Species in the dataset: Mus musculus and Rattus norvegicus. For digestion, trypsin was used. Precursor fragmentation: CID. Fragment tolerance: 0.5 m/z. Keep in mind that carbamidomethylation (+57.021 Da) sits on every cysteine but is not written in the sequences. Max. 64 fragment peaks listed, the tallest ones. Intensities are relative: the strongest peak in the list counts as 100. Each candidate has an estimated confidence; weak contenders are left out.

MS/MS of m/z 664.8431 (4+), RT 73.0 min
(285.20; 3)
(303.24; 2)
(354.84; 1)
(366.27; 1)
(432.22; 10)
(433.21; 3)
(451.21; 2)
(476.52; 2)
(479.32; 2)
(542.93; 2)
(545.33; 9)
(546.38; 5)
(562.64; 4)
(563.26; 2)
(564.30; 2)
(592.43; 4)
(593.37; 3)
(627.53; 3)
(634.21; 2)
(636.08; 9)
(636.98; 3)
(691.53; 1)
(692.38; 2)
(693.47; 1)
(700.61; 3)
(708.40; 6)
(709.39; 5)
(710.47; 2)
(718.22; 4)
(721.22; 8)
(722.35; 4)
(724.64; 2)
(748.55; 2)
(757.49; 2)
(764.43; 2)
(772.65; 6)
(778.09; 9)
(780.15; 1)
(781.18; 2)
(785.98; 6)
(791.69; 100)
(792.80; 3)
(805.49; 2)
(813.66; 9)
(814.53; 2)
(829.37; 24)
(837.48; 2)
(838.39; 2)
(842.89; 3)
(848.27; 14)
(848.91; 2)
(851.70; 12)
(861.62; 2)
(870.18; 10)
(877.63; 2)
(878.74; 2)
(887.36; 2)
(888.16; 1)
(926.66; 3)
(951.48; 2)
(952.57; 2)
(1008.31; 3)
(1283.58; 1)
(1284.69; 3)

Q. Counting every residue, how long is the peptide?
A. 23 residues long.

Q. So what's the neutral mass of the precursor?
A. 2655.343 Da, the result of (m/z minus 1.00728) times 4.

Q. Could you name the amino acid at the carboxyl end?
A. Lysine (K).

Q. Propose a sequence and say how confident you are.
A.
1. NGIGYHYILANLGFMDIDLNKFK: 98%

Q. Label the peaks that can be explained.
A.
  285.20 b3
  636.08 y10^2+
  718.22 y18^3+
  721.22 y12^2+
  778.09 y13^2+
  791.69 y20^3+
  805.49 b7
  813.66 y14^2+
  829.37 y21^3+
  848.27 y22^3+
  870.18 y15^2+
  926.66 y16^2+
  1008.31 y17^2+